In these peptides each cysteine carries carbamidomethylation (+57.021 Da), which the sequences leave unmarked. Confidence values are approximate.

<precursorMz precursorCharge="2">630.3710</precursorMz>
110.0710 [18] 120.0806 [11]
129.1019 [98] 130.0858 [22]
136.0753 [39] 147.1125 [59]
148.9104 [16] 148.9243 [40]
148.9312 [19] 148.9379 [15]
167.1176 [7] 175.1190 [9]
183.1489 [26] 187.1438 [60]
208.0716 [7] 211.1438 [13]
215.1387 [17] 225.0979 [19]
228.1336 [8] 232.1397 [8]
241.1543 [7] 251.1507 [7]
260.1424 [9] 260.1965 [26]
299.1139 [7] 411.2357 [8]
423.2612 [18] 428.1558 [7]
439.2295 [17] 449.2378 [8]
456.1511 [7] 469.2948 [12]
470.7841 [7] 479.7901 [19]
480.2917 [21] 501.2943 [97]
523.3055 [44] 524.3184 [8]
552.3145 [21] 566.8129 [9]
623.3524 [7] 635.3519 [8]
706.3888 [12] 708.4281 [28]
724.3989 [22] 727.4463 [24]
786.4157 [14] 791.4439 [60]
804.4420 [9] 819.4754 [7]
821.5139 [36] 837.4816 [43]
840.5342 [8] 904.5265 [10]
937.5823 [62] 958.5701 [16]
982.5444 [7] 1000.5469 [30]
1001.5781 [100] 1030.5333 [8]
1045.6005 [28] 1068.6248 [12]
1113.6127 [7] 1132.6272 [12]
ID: TLSHLTAIYIK
Posterior probability: 0.99
Close rivals: none found
Mods: none
Elemental formula: C59H98N14O16
Precursor error: -0.9 ppm
Intensity explained: 53%
Bond coverage: 8 of 10
Observed mass: 1258.727 Da
Specificity: one end was not made by the enzyme
Residues the ladder does not order: T1-L2, T6-A7
Interpreted peaks:
y1-H2O: 129.1019
a2: 187.1438
y1: 147.1125
y9^2: 523.3055
b8: 837.4816
imm. Y: 136.0753
y7: 821.5139
b9: 1000.5469
y9: 1045.6005
y6: 708.4281
y2: 260.1965
b7: 724.3989
y1-NH3: 130.0858
y8^2 13C: 480.2917
b5: 552.3145
y8^2: 479.7901
internal SH: 225.0979
imm. H: 110.0710
y3: 423.2612
b2: 215.1387
b4: 439.2295
y8: 958.5701
b7-H2O: 706.3888
internal TAIY: 449.2378
a5: 524.3184
b6-H2O: 635.3519
a4: 411.2357
y8-H2O^2: 470.7841
internal HL: 251.1507
b8-H2O: 819.4754

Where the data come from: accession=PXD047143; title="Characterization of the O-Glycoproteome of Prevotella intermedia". Origin (species): Prevotella intermedia ATCC 25611 = DSM 20706. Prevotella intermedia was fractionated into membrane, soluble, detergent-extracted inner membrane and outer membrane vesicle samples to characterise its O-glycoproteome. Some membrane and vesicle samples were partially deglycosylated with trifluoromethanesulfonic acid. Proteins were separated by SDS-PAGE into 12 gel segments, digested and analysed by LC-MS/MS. Recorded for this sample: strain: ATCC 25611. The sample was digested using trypsin. Acquisition instrument: Orbitrap Fusion Lumos.